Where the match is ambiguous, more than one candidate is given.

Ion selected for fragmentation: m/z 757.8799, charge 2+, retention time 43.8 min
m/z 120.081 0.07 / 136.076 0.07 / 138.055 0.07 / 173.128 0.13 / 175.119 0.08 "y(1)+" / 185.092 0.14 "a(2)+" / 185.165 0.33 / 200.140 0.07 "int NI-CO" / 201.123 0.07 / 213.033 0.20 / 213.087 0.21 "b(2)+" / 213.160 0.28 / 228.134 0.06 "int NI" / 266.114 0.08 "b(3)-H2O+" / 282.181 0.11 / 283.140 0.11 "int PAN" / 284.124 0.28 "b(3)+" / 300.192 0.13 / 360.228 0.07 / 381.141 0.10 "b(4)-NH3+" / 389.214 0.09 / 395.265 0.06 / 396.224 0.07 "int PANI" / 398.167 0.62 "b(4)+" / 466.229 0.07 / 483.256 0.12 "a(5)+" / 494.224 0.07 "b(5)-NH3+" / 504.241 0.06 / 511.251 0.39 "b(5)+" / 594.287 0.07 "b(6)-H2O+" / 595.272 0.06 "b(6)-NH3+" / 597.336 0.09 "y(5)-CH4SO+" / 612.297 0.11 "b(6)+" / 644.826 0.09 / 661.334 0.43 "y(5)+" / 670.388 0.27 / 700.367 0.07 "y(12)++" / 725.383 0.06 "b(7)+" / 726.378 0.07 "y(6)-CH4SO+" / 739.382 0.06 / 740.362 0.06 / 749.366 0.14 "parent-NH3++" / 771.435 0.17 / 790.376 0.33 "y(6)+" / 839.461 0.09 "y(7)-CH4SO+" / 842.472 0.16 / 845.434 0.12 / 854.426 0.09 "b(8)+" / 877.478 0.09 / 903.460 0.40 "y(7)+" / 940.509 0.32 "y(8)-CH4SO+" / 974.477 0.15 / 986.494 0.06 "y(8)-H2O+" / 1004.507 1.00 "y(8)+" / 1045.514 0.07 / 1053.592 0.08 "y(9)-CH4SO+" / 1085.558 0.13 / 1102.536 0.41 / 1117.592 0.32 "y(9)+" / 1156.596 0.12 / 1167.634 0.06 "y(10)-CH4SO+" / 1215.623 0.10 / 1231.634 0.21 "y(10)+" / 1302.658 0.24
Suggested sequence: DPANITLEPM(ox)EIR
Assignment confidence: 90%
Other contenders: DPANITLEP(ox)MEIR, probability 10%
Too few site-determining ions to place the modification firmly.
Modified residues: oxidation on M10; Formula: C64H107N17O23S; Theoretical neutral mass: 1513.7446 Da; Mass error: +0.4 ppm; Intensity explained: 62%; Cleavages seen: 9 of 12; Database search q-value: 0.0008; Organism: Homo sapiens; Observed mass: 1513.745 Da; Specificity: one end was not made by the enzyme

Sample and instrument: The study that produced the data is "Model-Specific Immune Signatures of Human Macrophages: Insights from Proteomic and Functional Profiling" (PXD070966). Species of origin: Homo sapiens. The sample: material: PBMC-derived macrophages; treatment: IFN-gamma; dose: 10 ng/mL; time: 48 h; medium: RPMI-1640 with 5% human serum and M-CSF. Proteolysis: trypsin. Mass spectrometer Orbitrap Exploris 480, fragmentation HCD.